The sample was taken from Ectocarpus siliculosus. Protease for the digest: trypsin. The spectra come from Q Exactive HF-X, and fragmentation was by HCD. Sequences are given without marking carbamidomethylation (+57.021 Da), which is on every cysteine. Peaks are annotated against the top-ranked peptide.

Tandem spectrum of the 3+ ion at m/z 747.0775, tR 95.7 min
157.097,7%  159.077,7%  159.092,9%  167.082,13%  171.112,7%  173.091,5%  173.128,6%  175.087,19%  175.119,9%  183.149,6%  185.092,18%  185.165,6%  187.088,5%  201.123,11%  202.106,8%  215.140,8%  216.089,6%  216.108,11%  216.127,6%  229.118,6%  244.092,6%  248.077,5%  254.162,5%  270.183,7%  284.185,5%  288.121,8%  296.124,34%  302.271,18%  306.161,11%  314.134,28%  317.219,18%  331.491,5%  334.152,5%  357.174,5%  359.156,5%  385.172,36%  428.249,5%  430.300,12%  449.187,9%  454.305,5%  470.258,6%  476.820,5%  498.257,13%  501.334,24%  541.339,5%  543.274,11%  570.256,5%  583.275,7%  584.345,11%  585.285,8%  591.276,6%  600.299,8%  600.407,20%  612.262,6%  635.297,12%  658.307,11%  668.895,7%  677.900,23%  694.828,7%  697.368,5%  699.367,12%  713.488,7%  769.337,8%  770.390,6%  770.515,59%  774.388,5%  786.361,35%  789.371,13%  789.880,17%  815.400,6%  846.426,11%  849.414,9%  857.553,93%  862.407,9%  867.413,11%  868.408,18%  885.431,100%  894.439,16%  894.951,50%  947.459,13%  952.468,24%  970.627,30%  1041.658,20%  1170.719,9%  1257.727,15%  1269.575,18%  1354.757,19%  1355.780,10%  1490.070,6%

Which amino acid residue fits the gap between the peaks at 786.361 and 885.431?
The distance between the peaks is 99.070, which fits the residue mass of valine (V), 99.068.

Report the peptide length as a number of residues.
The peptide is 22 residues long.

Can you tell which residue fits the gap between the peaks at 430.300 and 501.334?
A gap of 71.034 fits alanine (A), residue mass 71.037.

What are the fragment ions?
mz,ion
317.219,y(3)
430.300,y(4)
501.334,y(5)
600.407,y(6)
713.488,y(7)
770.515,y(8)
857.553,y(9)
970.627,y(10)
1041.658,y(11)
1170.719,y(12)
1257.727,y(13)
677.900,y(14)^2
543.274,b(5)
658.307,b(6)
786.361,b(7)
885.431,b(8)
1269.575,b(12)
635.297,b(12)^2
476.820,y(10)-18^2
668.895,y(14)-18^2
769.337,b(7)-17
385.172,b(7)-17^2
867.413,b(8)-18
868.408,b(8)-17
591.276,b(11)-17^2
159.077,a(2)
157.097,internal PS-28
167.082,internal PS-18
171.112,internal GL
173.128,internal LS-28
185.092,internal PS
201.123,internal LS
229.118,internal LD
244.092,internal DQ
270.183,internal GLV
288.121,internal SEA
296.124,internal PSE-18
314.134,internal PSE
357.174,internal LDQ
428.249,internal ADKL
498.257,internal PSEAL
585.285,internal PSEALS

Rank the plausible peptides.
DADKLDQVPSEALSGLVALGLK
Conf.: firm

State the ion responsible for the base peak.
The peak at m/z 885.431 is the ion b(8), which here means the first 8 residues (DADKLDQV), charge 1+.